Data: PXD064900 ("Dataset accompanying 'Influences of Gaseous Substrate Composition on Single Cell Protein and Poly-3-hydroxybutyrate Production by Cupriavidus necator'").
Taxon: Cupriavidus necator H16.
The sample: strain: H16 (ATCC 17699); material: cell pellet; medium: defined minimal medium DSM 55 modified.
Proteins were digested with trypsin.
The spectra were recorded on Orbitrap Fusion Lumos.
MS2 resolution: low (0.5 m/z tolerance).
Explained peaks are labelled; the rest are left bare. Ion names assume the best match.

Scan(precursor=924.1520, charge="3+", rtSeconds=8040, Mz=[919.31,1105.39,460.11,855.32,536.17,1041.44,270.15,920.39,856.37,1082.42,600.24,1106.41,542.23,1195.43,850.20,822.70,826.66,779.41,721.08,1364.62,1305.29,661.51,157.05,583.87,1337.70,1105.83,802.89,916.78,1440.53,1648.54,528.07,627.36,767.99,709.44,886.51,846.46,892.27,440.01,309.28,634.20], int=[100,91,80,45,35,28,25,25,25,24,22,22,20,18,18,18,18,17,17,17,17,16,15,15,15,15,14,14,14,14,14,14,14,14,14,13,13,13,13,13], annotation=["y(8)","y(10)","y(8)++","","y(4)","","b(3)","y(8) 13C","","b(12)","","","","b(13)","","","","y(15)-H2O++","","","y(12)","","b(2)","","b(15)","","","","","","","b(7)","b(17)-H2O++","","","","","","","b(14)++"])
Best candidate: GVLVNSGEAVGVIAAQSIGEPGTQLTM[Oxidation]R [very likely]
Modified residues: oxidation on M27
Elemental formula: C117H200N34O41S
Bond coverage: 11 of 27
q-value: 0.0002
Protein's organism: Cupriavidus necator
Neutral mass: 2769.434 Da
Order taken from the database: G1-V2, V4-G7, E8-V12, S17-I18, G19-E20, P21-Q24, L25-R28